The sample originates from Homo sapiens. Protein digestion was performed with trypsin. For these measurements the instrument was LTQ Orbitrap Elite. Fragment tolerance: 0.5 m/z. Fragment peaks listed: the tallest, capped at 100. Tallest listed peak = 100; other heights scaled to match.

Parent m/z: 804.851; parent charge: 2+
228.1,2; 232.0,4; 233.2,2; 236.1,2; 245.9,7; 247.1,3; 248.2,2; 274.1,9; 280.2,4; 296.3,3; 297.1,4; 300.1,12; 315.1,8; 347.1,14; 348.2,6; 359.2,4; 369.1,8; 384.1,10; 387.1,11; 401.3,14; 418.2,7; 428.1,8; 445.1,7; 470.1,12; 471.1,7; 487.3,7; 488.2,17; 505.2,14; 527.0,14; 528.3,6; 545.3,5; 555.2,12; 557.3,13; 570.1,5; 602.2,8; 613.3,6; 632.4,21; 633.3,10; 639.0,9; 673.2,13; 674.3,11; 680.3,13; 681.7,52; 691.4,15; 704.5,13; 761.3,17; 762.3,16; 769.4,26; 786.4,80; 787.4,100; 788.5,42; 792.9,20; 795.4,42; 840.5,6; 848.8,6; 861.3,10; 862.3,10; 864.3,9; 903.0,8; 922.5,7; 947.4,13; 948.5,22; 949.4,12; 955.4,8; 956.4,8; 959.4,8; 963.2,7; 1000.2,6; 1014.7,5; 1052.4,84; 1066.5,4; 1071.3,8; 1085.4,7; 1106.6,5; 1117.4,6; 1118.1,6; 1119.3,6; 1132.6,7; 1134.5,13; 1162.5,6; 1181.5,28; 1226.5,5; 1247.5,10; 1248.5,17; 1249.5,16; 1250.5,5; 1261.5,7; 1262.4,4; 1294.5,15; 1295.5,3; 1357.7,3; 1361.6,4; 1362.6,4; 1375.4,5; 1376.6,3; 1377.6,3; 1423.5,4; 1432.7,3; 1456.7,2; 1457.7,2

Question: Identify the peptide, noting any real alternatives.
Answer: NAEIEPDDYFM(+15.99)SR(+6.02) (confident)

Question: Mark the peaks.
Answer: 1052.4 -> y8, 795.4 -> precursor-H2O^2, 1181.5 -> y9, 769.4 -> b7, 1294.5 -> y10, 527.0 -> y8^2, 557.3 -> b5, 315.1 -> b3, 428.1 -> b4, 955.4 -> y7, 840.5 -> y6, 545.3 -> y4-NH3, 297.1 -> b3-H2O, 1295.5 -> y10 M+1

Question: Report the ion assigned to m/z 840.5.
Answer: For m/z 840.5, the assignment is y6: the last 6 residues (DYFMSR), charge 1+.